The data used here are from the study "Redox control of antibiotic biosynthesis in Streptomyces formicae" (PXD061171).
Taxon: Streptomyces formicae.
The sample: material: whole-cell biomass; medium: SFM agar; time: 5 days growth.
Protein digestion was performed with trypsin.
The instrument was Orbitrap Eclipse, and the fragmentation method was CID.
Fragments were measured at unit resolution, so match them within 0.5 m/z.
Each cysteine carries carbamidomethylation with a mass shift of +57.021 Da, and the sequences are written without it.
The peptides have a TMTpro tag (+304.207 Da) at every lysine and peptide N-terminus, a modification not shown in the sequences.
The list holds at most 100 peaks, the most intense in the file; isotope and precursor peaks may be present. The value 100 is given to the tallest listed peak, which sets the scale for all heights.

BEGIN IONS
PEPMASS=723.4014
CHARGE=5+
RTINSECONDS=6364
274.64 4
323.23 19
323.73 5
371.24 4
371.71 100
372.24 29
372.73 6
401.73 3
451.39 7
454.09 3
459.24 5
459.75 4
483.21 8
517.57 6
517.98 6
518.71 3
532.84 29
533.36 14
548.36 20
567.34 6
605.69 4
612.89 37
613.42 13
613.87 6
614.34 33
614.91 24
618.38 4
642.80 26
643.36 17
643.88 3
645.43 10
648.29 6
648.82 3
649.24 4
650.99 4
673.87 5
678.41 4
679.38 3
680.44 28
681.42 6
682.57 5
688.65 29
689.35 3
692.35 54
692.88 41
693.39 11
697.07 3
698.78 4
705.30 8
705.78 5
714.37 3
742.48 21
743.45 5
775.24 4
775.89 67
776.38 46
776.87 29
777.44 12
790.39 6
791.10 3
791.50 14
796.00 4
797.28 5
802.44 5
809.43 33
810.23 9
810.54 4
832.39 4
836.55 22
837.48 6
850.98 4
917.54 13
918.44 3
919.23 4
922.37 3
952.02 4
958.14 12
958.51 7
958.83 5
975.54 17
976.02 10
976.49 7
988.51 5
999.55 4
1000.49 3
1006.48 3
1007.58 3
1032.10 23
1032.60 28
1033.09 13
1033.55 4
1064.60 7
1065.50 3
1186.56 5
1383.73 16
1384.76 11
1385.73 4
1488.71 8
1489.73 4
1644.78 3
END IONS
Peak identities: 451.39 y1; 548.36 y2; 645.43 y3; 323.23 y3^2+; 742.48 y4; 371.71 y4^2+; 612.89 y10^2+; 775.89 y14^2+; 832.39 y15^2+; 618.38 b3; 802.44 b5; 917.54 b6; 1064.60 b7; 532.84 b7^2+; 614.34 b8^2+; 642.80 b9^2+; 1383.73 b10; 692.35 b10^2+; 975.54 b15^2+; 1032.10 b16^2+; 743.45 y4 isotope; 918.44 b6 isotope; 1065.50 b7 isotope; 1384.76 b10 isotope
Candidates, best first:
* LAELADFYGVPVQELLPGTAPGGAAEPPPK (0.90)
Modifications: only the fixed ones
Bonds covered: 14 of 29
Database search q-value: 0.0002
Order taken from the database: L1-E3, L4-A5, P11-L15, P17-A20, P21-E26